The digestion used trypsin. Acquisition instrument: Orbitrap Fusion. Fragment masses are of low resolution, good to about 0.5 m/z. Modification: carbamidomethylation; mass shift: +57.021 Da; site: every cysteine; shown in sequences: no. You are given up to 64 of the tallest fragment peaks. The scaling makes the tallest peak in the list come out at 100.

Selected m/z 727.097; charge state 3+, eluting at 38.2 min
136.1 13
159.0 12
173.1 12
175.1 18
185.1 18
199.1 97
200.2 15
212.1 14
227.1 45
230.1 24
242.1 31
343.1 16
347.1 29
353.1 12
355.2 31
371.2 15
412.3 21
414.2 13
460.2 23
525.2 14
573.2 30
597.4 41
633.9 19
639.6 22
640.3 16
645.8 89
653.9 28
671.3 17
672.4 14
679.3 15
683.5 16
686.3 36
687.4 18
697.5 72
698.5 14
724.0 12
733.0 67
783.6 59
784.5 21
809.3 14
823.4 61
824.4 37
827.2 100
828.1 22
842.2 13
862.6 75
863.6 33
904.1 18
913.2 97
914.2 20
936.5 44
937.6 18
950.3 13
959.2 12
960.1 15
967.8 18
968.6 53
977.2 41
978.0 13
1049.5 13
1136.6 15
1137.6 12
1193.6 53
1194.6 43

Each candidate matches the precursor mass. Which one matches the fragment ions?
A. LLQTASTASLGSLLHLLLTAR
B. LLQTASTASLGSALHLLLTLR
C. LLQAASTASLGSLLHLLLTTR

The peptide is LLQTASTASLGSLLHLLLTAR (A). b and y ion matches: 24 for A, 16 for B and 6 for C.

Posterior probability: 99%
Peaks accounted for:
- y1, 175.1
- a2, 199.1
- b2, 227.1
- y3, 347.1
- b3, 355.2
- y7++, 412.3
- y4, 460.2
- y5, 573.2
- y11++, 597.4
- y12++, 653.9
- b14++, 679.3
- y6, 686.3
- y6 isotope, 687.4
- y13++, 697.5
- y14-H2O++, 724.0
- y14++, 733.0
- y15++, 783.6
- y7, 823.4
- y7 isotope, 824.4
- y16++, 827.2
- y17++, 862.6
- y18++, 913.2
- y8, 936.5
- y8 isotope, 937.6
- b19++, 967.8
- y19++, 977.2
- y9, 1049.5
- y10, 1136.6
- y10 isotope, 1137.6
- y11, 1193.6
- y11 isotope, 1194.6